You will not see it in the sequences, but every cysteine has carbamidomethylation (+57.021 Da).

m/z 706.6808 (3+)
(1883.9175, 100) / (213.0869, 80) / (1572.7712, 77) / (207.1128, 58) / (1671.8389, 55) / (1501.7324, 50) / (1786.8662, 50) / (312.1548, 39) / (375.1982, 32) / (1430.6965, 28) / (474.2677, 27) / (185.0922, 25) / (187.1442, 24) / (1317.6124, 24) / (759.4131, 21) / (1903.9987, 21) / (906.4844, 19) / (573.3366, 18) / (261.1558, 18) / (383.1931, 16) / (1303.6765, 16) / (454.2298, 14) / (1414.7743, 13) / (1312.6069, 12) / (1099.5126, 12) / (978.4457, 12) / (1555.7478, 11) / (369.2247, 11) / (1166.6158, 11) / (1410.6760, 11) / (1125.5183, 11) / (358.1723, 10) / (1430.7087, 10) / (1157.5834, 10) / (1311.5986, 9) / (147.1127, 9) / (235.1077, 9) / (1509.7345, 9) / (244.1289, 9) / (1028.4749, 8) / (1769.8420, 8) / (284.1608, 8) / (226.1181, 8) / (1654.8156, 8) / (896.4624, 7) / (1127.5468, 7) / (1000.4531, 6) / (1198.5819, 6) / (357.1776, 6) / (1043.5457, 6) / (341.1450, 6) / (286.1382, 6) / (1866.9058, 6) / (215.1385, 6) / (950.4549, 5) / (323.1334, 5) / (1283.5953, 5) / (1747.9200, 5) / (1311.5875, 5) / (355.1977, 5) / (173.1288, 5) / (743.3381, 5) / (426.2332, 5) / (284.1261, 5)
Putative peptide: AYPDVAALCNHFWVVNNK
Estimated confidence: confident
PTMs: only the fixed ones
Elemental formula: C97H140N26O26S
Calculated mass: 2117.0153 Da
Explained intensity: 74%
Backbone bonds with an ion: 16 of 17
Source protein: Tripeptidyl-peptidase 1 (NEMVEDRAFT_v1g242624, A7S3J9)
Location: 466-483
Measured neutral mass: 2117.021 Da
Marked peaks:
(1883.9175, 100) y16+ / (213.0869, 80) internal-PD / (1572.7712, 77) y13+ / (207.1128, 58) a2+ / (1671.8389, 55) y14+ / (1501.7324, 50) y12+ / (1786.8662, 50) y15+ / (312.1548, 39) internal-PDV / (375.1982, 32) y3+ / (1430.6965, 28) y11+ / (474.2677, 27) y4+ / (185.0922, 25) internal-PD-CO / (187.1442, 24) none / (1317.6124, 24) y10+ / (759.4131, 21) y6+ / (1903.9987, 21) none / (906.4844, 19) y7+ / (573.3366, 18) y5+ / (261.1558, 18) y2+ / (383.1931, 16) internal-PDVA / (1303.6765, 16) none / (454.2298, 14) internal-PDVAA / (1414.7743, 13) none / (1312.6069, 12) none / (1099.5126, 12) none / (978.4457, 12) none / (1555.7478, 11) y13-NH3+ / (369.2247, 11) none / (1166.6158, 11) none / (1410.6760, 11) none / (1125.5183, 11) none / (358.1723, 10) y3-NH3+ / (1430.7087, 10) none / (1157.5834, 10) y9+ / (1311.5986, 9) none / (147.1127, 9) y1+ / (235.1077, 9) b2+ / (1509.7345, 9) none / (244.1289, 9) y2-NH3+ / (1028.4749, 8) none / (1769.8420, 8) y15-NH3+ / (284.1608, 8) none / (226.1181, 8) none / (1654.8156, 8) y14-NH3+ / (896.4624, 7) none / (1127.5468, 7) none / (1000.4531, 6) none / (1198.5819, 6) none / (357.1776, 6) internal-DVAA / (1043.5457, 6) y8+ / (341.1450, 6) none / (286.1382, 6) internal-DVA / (1866.9058, 6) y16-NH3+ / (215.1385, 6) none / (950.4549, 5) none / (323.1334, 5) none / (1283.5953, 5) none / (1747.9200, 5) none / (1311.5875, 5) none / (355.1977, 5) none / (173.1288, 5) none / (743.3381, 5) none / (426.2332, 5) none / (284.1261, 5) none

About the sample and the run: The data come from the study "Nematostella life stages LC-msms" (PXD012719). Taxonomy: Nematostella vectensis. Enzyme used for proteolysis: trypsin. Acquisition was done on Q Exactive. Fragment m/z values are singly charged equivalents where a charge could be assigned, and as recorded otherwise.